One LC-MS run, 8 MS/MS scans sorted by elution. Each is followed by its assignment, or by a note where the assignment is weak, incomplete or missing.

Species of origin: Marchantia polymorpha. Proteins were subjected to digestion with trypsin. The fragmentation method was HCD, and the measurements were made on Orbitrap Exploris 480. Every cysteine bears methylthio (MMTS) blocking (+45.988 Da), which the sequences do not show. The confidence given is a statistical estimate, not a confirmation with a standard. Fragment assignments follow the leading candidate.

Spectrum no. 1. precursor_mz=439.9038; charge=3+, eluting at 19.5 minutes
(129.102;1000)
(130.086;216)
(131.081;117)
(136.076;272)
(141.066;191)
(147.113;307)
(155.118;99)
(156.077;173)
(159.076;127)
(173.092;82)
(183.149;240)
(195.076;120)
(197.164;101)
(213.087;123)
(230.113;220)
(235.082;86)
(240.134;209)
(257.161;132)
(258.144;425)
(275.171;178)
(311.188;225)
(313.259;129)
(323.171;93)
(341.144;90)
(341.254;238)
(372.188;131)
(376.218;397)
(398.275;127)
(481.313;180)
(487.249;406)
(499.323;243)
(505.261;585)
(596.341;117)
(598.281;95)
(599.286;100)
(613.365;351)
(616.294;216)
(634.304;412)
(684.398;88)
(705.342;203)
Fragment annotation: 129.102 (y1-H2O+), 505.261 (y4+), 258.144 (y2-NH3+), 634.304 (y5+), 487.249 (y4-H2O+), 376.218 (y3+), 613.365 (b6+), 147.113 (y1+), 499.323 (b5+), 341.254 (b3+), 230.113 (internal TQ), 130.086 (y1-NH3+), 616.294 (y5-H2O+), 705.342 (y6+), 141.066 (internal GT-H2O), 481.313 (b5-H2O+), 275.171 (y2+), 257.161 (y2-H2O+), 372.188 (internal VGTN), 313.259 (a3+), 159.076 (internal GT), 398.275 (b4+), 596.341 (b6-NH3+), 131.081 (internal GT-CO), 684.398 (b7+)
Ranked matches: {"KIVGTNAEETQK": "99%"}

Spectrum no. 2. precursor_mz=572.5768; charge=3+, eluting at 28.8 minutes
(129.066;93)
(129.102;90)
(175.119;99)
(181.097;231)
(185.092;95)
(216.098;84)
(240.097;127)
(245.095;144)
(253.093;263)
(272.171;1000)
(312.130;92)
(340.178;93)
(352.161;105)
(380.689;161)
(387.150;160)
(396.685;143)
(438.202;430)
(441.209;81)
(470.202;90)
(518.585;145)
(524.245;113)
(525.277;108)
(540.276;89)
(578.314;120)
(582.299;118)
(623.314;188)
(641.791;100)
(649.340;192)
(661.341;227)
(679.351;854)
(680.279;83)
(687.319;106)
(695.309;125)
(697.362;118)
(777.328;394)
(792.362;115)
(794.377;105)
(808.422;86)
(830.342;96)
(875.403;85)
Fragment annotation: 272.171 (y2+), 679.351 (y7-H3PO4+), 777.328 (y7+), 253.093 (internal HD), 181.097 (b2-CH4SO+), 623.314 (b6-CH4SO+), 245.095 (b2+), 582.299 (y6-H3PO4+), 524.245 (b5-CH4SO+), 525.277 (y5-H3PO4+), 687.319 (b6+), 352.161 (internal VHD), 794.377 (y8-H3PO4+), 175.119 (y1+), 185.092 (internal PS), 340.178 (y7-H3PO4++), 312.130 (y5++), 470.202 (b8++), 540.276 (internal PSQQV), 875.403 (b8-CH4SO+), 216.098 (internal SQ), 680.279 (y6+), 441.209 (internal PSQQ)
Ranked matches: {"M(ox)PSQQVHDPGPSS(ph)PR": "90%", "M(ox)PSQQVHDPGPS(ph)SPR": "10%"}

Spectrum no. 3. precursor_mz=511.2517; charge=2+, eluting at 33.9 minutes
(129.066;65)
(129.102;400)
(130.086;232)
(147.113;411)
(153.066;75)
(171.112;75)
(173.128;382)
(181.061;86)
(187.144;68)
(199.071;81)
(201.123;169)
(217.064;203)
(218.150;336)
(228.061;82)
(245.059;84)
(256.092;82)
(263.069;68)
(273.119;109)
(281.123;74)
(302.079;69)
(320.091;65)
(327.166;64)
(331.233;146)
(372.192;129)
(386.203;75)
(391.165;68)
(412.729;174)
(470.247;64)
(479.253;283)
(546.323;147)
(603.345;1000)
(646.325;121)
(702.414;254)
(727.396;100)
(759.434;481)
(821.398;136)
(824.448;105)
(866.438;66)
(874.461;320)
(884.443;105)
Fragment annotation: 603.345 (y6+), 759.434 (y8+), 147.113 (y1+), 129.102 (y1-H2O+), 218.150 (y2+), 874.461 (y9+), 479.253 (parent-CH4SO++), 702.414 (y7+), 130.086 (y1-NH3+), 201.123 (y2-NH3+), 546.323 (y5+), 331.233 (y3+), 273.119 (internal GSQ), 245.059 (b2-H2O+), 256.092 (b3-CH4SO+), 199.071 (b2-CH4SO+), 386.203 (internal GSQL), 302.079 (b3-H2O+), 263.069 (b2+), 320.091 (b3+)
Ranked matches: {"M(ox)N(deam)GVGSQLAK": "99%"}

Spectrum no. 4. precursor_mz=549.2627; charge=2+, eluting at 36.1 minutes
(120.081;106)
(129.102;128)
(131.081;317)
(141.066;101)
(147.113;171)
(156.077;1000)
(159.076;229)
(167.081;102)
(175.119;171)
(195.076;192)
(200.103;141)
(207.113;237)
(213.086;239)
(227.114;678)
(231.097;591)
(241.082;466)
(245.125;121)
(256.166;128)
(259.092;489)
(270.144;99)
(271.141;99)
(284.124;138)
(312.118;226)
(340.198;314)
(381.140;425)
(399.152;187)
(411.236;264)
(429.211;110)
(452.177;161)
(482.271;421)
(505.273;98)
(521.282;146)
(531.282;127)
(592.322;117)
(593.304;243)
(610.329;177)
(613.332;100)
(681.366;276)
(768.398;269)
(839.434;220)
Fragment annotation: 156.077 (y1+), 227.114 (y2+), 231.097 (a2+), 259.092 (b2+), 241.082 (b2-H2O+), 482.271 (y5+), 131.081 (internal AS-CO), 340.198 (y3+), 681.366 (y7+), 768.398 (y8+), 411.236 (y4+), 593.304 (y6-NH3+), 159.076 (internal AS), 312.118 (b3-H2O+), 839.434 (y9+), 399.152 (b4-H2O+), 610.329 (y6+), 200.103 (internal AQ), 256.166 (internal AAL), 141.066 (internal AS-H2O), 271.141 (internal AQA)
Ranked matches: {"EEASAQAALAH": "99%"}

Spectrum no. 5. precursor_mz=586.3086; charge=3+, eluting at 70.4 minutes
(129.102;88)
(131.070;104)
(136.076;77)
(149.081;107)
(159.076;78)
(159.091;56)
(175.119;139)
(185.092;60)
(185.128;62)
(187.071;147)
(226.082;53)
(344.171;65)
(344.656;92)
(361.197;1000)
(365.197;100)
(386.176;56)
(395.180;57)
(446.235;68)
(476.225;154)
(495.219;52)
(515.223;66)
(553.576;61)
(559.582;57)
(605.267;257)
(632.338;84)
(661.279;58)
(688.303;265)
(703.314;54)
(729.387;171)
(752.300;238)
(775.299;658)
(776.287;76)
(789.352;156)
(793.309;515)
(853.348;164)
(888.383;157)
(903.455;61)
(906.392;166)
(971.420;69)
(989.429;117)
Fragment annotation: 729.387 (y7+), 365.197 (y7++), 129.102 (y1-H2O+), 632.338 (y6+), 446.235 (y4+), 185.128 (b2+), 903.455 (y9+)
Ranked matches: {"LAIEGVN(deam)GVSSPSVNANK": "75%", "LAIEGVNGVSSPSVNANK via the M+1 peak": "5%"}

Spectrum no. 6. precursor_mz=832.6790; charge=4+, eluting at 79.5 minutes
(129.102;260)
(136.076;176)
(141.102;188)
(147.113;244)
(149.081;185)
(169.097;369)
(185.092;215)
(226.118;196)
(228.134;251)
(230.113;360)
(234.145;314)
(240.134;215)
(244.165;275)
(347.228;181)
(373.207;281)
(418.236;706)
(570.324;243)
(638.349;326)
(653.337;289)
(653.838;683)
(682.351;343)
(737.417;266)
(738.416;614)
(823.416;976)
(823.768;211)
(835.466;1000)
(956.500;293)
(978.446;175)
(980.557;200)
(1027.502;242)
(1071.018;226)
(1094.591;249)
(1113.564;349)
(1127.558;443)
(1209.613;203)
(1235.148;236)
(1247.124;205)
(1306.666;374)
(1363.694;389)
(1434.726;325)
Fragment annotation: 835.466 (y9+), 418.236 (y9++), 738.416 (y8+), 1127.558 (b22++), 230.113 (internal ASA), 244.165 (y2+), 129.102 (y1-H2O+), 228.134 (y5-H2O++), 147.113 (y1+), 570.324 (y6+), 1027.502 (b20++), 1235.148 (y25++), 1071.018 (b21++), 240.134 (internal PAA), 823.768 (y25+++), 1247.124 (b25++)
Ranked matches: {"STTATPQATPPPVPSRPMVDSLPAAPPAPASAPK with a sodium ion in place of a proton (+21.982 Da); the site is not settled": "40%"}

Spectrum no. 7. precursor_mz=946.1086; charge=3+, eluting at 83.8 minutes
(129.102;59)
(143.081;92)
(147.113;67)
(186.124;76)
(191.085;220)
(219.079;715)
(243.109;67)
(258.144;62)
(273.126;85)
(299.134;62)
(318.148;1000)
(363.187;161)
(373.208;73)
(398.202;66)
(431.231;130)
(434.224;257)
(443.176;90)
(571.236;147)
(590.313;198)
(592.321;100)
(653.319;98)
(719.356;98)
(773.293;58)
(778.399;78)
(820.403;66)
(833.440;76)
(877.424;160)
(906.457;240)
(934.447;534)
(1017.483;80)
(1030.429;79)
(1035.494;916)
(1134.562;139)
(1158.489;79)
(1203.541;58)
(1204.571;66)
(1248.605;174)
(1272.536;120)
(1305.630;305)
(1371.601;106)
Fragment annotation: 318.148 (b3+), 1035.494 (y11+), 219.079 (b2+), 934.447 (y10+), 434.224 (y4+), 191.085 (a2+), 590.313 (y6+), 1248.605 (y13+), 363.187 (y3+), 877.424 (y9+), 571.236 (internal PSEEQ), 1134.562 (y12+), 431.231 (b4+), 1272.536 (b12-H2O+), 719.356 (y7+), 443.176 (internal PSEE), 1017.483 (y11-H2O+), 243.109 (internal QN), 147.113 (y1+), 820.403 (y8+), 258.144 (y2-H2O+), 129.102 (y1-H2O+)
Ranked matches: {"SMVLPSEEQN(deam)SSGLQNVTGGTEGVASEK": "75%", "SMVLPSEEQ(deam)NSSGLQNVTGGTEGVASEK": "20%"}

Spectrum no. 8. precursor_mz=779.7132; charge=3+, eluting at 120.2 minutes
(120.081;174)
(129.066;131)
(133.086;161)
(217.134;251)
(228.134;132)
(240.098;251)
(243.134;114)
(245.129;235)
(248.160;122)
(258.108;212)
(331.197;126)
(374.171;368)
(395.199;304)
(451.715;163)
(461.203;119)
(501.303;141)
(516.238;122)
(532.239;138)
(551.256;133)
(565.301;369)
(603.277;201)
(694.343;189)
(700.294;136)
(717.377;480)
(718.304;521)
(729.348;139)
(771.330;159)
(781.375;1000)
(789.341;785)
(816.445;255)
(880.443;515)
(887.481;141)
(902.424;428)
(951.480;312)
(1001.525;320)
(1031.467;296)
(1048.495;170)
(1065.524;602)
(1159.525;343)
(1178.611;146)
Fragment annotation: 781.375 (y7+), 789.341 (b8+), 1065.524 (y10+), 718.304 (b7+), 880.443 (y8+), 717.377 (y7-CH4SO+), 902.424 (b9+), 565.301 (y5+), 374.171 (b3+), 1159.525 (b11+), 1001.525 (y10-CH4SO+), 951.480 (y9+), 395.199 (y3+), 1031.467 (b10+), 816.445 (y8-CH4SO+), 240.098 (internal EQ-H2O), 217.134 (a2+), 245.129 (b2+), 258.108 (internal EQ), 603.277 (b6+), 694.343 (y6+), 120.081 (immonium F), 1048.495 (y10-NH3+), 771.330 (b8-H2O+), 1178.611 (y11+), 501.303 (y5-CH4SO+), 887.481 (y9-CH4SO+), 532.239 (b5+), 700.294 (b7-H2O+), 228.134 (internal IN), 331.197 (y3-CH4SO+), 248.160 (y2+), 461.203 (b4+), 243.134 (internal LE)
Ranked matches: {"PFESAADALEQINAVSEGIM(ox)TK": "99%"}